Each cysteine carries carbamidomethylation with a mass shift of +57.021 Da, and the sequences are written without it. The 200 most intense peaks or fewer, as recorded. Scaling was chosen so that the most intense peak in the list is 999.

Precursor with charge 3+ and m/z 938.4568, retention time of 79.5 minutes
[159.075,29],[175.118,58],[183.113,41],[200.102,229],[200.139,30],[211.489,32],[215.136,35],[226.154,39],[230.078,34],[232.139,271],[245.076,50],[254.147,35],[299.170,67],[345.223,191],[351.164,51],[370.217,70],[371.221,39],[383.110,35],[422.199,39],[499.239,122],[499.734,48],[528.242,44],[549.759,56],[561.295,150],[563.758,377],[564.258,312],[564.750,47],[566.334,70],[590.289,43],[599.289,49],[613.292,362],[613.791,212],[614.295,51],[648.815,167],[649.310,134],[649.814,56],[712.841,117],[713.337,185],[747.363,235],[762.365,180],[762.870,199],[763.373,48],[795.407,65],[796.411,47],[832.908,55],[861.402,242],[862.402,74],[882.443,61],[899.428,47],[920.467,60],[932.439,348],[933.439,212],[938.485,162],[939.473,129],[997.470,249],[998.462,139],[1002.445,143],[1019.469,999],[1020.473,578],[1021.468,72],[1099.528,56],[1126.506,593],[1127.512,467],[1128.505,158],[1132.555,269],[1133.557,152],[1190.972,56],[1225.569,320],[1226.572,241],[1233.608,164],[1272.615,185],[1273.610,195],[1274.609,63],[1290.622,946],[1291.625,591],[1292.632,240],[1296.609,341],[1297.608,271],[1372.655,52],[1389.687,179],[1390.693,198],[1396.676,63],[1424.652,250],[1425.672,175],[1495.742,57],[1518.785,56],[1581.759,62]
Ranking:
* AAARPVNDSDEVAQVGTISANGESEIGR [99%]
Mods: none | Mass error: -3.6 ppm | Matched intensity: 88% | Precursor neutral mass: 2812.349 Da
Assignments: 159.075 is int GT; 175.118 is y1; 200.102 is int AQ; 215.136 is int TI; 230.078 is int ND; 232.139 is y2; 245.076 is int DE; 299.170 is int VAQ; 345.223 is y3; 370.217 is b4; 422.199 is y8-H2O(2+); 499.239 is b10(2+); 561.295 is y5; 563.758 is b11(2+); 564.258 is b11(2+) 13C; 566.334 is b6; 613.292 is b12(2+); 613.791 is b12(2+) 13C; 614.295 is b12(2+) 13C2; 648.815 is b13(2+); 712.841 is b14(2+); 713.337 is b14(2+) 13C; 747.363 is y7; 762.365 is b15(2+); 762.870 is b15(2+) 13C; 763.373 is b15(2+) 13C2; 795.407 is b8; 796.411 is b8 13C; 861.402 is y8; 862.402 is y8 13C; 882.443 is b9; 932.439 is y9; 933.439 is y9 13C; 997.470 is b10; 1002.445 is y10-NH3; 1019.469 is y10; 1020.473 is y10 13C; 1021.468 is y10 13C2; 1126.506 is b11; 1127.512 is b11 13C; 1128.505 is b11 13C2; 1132.555 is y11; 1133.557 is y11 13C; 1225.569 is b12; 1226.572 is b12 13C; 1233.608 is y12; 1272.615 is y13-H2O; 1273.610 is y13-NH3; 1274.609 is y13-NH3 13C; 1290.622 is y13; 1291.625 is y13 13C; 1292.632 is y13 13C2; 1296.609 is b13; 1297.608 is b13 13C; 1372.655 is y14-NH3; 1389.687 is y14; 1390.693 is y14 13C; 1396.676 is a14; 1424.652 is b14

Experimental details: Proteins were proteolysed with trypsin. The peptides were measured on Q Exactive.